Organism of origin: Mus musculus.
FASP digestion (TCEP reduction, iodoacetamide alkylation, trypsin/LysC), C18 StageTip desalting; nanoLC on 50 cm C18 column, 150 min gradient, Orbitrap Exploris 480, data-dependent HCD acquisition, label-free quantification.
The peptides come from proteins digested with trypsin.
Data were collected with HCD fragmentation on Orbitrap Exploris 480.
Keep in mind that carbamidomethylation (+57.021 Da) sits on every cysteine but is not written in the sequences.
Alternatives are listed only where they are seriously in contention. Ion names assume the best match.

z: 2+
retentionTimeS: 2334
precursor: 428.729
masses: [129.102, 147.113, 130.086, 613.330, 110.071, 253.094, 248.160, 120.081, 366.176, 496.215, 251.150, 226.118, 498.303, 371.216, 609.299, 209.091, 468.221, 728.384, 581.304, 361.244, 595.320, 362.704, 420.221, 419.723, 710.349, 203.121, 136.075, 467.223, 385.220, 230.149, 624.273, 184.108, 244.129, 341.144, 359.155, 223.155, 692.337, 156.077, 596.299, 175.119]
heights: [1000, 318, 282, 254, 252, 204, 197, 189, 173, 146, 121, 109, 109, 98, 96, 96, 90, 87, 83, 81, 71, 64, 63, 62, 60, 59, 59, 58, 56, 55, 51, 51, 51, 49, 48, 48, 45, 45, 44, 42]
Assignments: imm. H at 110.071 | y1-H2O at 129.102 | y1-NH3 at 130.086 | y1 at 147.113 | int(HL-CO) at 223.155 | b2-H2O at 226.118 | y2-H2O at 230.149 | b2 at 244.129 | y2 at 248.160 | int(HL) at 251.150 | int(DH) at 253.094 | b3-H2O at 341.144 | b3 at 359.155 | y3 at 361.244 | y6-NH3^2 at 362.704 | int(DHL) at 366.176 | y6^2 at 371.216 | precursor-H2O^2 at 419.723 | precursor-NH3^2 at 420.221 | int(DHLT) at 467.223 | a4 at 468.221 | b4 at 496.215 | y4 at 498.303 | a5 at 581.304 | y5-H2O at 595.320 | y5-NH3 at 596.299 | b5 at 609.299 | y5 at 613.330 | b6-H2O at 692.337 | b6 at 710.349
Proposed sequence: DKDHLTK
Match confidence: 99%
Theoretical neutral mass: 855.4450 Da
Intensity explained: 86%
Backbone bonds with an ion: 6 of 6
Observed mass: 855.443 Da
Peptide ends: one end was not made by the enzyme